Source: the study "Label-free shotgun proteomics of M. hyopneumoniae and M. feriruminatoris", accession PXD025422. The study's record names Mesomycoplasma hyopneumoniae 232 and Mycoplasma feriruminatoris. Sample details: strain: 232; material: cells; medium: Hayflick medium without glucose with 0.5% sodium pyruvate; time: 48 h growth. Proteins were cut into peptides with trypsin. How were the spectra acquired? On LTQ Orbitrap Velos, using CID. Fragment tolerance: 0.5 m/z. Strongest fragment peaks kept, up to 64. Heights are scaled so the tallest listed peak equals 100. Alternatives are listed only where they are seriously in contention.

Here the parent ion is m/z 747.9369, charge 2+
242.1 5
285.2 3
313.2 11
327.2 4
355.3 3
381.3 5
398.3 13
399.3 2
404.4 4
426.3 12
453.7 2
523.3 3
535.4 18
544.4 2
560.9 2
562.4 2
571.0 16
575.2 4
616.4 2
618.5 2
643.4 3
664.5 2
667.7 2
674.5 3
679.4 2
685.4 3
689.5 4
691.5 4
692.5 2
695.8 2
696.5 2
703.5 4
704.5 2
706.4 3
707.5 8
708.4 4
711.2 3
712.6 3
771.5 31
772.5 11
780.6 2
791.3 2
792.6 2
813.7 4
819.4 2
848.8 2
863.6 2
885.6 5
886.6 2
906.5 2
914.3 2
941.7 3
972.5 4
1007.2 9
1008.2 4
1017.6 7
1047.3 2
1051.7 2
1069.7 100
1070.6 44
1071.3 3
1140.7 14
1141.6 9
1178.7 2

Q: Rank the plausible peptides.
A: IAGLAPSNPPLFVAK, probability 0.99

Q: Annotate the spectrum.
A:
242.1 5 b3
285.2 3 ?
313.2 11 ?
327.2 4 a4
355.3 3 b4
381.3 5 ?
398.3 13 a5
399.3 2 ?
404.4 4 ?
426.3 12 b5
453.7 2 ?
523.3 3 b6
535.4 18 y10++
544.4 2 ?
560.9 2 ?
562.4 2 ?
571.0 16 y11++
575.2 4 ?
616.4 2 ?
618.5 2 ?
643.4 3 ?
664.5 2 ?
667.7 2 ?
674.5 3 y6
679.4 2 ?
685.4 3 ?
689.5 4 ?
691.5 4 ?
692.5 2 ?
695.8 2 ?
696.5 2 ?
703.5 4 ?
704.5 2 ?
706.4 3 b8-H2O
707.5 8 b8-NH3
708.4 4 b8-NH3 iso1
711.2 3 ?
712.6 3 ?
771.5 31 y7
772.5 11 y7 iso1
780.6 2 ?
791.3 2 ?
792.6 2 ?
813.7 4 ?
819.4 2 ?
848.8 2 ?
863.6 2 ?
885.6 5 y8
886.6 2 y8 iso1
906.5 2 ?
914.3 2 ?
941.7 3 ?
972.5 4 y9
1007.2 9 ?
1008.2 4 ?
1017.6 7 ?
1047.3 2 ?
1051.7 2 y10-H2O
1069.7 100 y10
1070.6 44 y10 iso1
1071.3 3 ?
1140.7 14 y11
1141.6 9 y11 iso1
1178.7 2 b12

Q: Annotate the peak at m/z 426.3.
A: m/z 426.3 is assigned as b5, that is, the first 5 residues (IAGLA), charge 1+.